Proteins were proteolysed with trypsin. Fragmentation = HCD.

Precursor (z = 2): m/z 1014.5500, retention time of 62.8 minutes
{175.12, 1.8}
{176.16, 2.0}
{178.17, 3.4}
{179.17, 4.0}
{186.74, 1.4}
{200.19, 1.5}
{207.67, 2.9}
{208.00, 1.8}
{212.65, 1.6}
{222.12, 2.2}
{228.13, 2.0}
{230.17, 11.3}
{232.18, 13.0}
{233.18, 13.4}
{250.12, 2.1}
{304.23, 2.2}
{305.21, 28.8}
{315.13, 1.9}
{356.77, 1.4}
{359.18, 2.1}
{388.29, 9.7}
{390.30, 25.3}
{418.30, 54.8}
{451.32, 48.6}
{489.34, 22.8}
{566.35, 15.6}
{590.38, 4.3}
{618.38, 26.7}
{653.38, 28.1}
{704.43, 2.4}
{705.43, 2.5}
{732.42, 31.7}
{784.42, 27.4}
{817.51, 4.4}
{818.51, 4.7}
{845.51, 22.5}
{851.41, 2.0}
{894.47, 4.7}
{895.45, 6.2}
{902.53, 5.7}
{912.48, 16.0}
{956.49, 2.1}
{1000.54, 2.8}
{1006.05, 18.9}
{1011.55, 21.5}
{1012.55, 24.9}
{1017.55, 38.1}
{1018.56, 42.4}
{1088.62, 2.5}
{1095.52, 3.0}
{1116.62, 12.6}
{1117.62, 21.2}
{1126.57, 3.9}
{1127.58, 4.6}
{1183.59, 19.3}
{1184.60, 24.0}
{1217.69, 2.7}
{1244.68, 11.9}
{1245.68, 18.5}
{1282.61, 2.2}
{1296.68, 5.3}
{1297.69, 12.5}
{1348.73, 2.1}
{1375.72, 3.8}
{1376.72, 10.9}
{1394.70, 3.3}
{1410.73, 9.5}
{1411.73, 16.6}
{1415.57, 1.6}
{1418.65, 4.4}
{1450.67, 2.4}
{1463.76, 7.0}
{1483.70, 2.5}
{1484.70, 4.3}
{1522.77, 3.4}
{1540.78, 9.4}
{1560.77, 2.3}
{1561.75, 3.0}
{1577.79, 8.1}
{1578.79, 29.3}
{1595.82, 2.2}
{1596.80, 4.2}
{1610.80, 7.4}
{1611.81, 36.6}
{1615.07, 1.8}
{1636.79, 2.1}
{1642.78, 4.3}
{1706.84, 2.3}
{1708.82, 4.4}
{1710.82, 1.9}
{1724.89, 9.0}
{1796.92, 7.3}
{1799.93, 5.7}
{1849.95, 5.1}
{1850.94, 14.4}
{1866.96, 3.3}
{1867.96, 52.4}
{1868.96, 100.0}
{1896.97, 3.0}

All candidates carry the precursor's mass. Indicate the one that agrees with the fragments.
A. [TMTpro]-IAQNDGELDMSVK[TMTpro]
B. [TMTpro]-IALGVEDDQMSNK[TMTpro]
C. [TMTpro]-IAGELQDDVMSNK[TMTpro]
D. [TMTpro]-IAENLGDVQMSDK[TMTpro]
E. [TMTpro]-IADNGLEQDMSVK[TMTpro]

[TMTpro]-IAENLGDVQMSDK[TMTpro] (D).

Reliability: confident
Annotation: internal-NL = 228.13, cleaved tag = 305.21, internal-AEN = 315.13, a1 = 390.30, b1 = 418.30, y1 = 451.32, b2 = 489.34, y2 = 566.35, a3 = 590.38, b3 = 618.38, y3 = 653.38, a4 = 704.43, b4 = 732.42, y4 = 784.42, a5 = 817.51, b5 = 845.51, y5-H2O = 894.47, y5-NH3 = 895.45, b6 = 902.53, y5 = 912.48, p-NH3++ = 1006.05, y6 = 1011.55, y6 13C = 1012.55, b7 = 1017.55, b7 13C = 1018.56, a8 = 1088.62, b8 = 1116.62, y7 = 1126.57, y7 13C = 1127.58, y8 = 1183.59, y8 13C = 1184.60, b9 = 1244.68, y9 = 1296.68, b10 = 1375.72, y10 = 1410.73, b12 = 1577.79, y12 = 1610.80